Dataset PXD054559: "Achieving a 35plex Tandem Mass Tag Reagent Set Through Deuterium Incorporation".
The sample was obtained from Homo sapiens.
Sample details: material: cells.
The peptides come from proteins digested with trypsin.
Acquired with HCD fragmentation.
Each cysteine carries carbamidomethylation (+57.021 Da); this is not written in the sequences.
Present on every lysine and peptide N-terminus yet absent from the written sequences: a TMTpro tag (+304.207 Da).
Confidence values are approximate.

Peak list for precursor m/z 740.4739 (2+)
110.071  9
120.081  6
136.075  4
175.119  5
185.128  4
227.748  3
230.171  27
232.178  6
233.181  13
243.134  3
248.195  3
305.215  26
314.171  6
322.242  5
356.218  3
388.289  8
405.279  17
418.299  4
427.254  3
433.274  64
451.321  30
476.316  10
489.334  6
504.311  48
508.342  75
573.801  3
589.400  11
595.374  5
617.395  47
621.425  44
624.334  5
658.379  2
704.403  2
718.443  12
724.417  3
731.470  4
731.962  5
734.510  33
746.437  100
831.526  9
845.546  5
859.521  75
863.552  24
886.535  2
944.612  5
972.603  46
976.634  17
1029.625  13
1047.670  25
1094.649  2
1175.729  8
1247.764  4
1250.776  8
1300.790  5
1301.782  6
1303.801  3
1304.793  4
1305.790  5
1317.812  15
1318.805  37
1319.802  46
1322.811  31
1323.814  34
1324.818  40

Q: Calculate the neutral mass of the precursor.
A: 1478.933 Da, where the mass equals 2 times (m/z − 1.00728).

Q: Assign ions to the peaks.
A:
y1 +K: 451.321
y2 +G: 508.342
y3 +L: 621.425
y4 +L: 734.510
y5 +E: 863.552
y6 +L: 976.634
y7 +A: 1047.670
b1 +Q: 433.274
b2 +A: 504.311
b3 +L: 617.395
b4 +E: 746.437
b5 +L: 859.521
b6 +L: 972.603
b7 +G: 1029.625
y5-18: 845.546
a1: 405.279
a2: 476.316
a3: 589.400
a4: 718.443
a5: 831.526
a6: 944.612
precursor-18^2+: 731.470
precursor-17^2+: 731.962
int. AL: 185.128
int. LE: 243.134
int. ALE: 314.171
int. LEL: 356.218
int. ALEL: 427.254
cleaved tag: 305.215

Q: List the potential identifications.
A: QALELLGK, 99%

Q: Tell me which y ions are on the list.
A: y1, y2, y3, y4, y5, y6 and y7.

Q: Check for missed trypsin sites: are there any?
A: None were missed.